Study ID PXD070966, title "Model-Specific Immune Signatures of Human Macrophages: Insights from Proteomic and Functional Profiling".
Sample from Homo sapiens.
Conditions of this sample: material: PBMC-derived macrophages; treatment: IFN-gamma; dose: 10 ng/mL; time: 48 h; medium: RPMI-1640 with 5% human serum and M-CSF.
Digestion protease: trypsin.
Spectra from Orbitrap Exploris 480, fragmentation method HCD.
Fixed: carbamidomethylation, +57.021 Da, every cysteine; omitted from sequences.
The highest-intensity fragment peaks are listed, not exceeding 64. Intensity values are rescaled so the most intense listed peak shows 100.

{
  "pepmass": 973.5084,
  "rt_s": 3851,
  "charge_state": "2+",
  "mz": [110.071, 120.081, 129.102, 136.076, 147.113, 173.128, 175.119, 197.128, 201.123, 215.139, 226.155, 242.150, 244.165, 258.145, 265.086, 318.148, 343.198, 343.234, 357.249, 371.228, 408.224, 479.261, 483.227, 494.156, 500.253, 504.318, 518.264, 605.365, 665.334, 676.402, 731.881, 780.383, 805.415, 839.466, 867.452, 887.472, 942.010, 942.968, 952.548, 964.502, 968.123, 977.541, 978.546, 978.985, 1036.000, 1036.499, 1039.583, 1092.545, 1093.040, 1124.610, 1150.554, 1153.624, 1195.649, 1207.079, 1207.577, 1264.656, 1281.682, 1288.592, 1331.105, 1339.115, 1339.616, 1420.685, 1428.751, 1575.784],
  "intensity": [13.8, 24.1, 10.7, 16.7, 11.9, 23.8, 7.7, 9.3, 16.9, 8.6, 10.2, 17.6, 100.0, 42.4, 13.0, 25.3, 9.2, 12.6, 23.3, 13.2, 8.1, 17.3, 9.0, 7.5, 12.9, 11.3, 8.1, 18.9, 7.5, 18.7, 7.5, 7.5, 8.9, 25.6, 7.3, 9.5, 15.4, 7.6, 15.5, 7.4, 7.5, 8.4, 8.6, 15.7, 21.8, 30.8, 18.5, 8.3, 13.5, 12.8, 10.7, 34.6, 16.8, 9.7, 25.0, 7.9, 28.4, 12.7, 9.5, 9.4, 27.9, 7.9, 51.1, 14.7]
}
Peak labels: 147.113 (y1), 244.165 (y2), 357.249 (y3), 504.318 (y4), 605.365 (y5), 676.402 (y6), 839.466 (y7), 952.548 (y8), 1039.583 (y9), 1153.624 (y10), 1281.682 (y11), 1428.751 (y12), 1575.784 (y13), 201.123 (b2), 258.145 (b3), 371.228 (b4), 518.264 (b5), 665.334 (b6), 129.102 (y1-H2O), 226.155 (y2-H2O), 1264.656 (y11-NH3), 500.253 (b5-H2O), 173.128 (a2), 343.234 (a4), 964.502 (p-H2O++), 318.148 (internal-GLM[Oxidation]), 483.227 (internal-YATF), 120.081 (imm F), 136.076 (imm Y)
Assignment: SIGLM[Oxidation]FQNSLYATFLPK [very high]
PTMs: oxidation on M5
Molecular formula: C91H140N20O25S
Calculated mass: 1945.0019 Da
Matched intensity: 59%
Backbone bonds with an ion: 15 of 16
Protein: Sterol 26-hydroxylase, mitochondrial (CYP27A1, Q02318)
Residues: 243-259
Protein's organism: Homo sapiens
Measured neutral mass: 1945.002 Da
Residues whose order the peaks leave open: S1-I2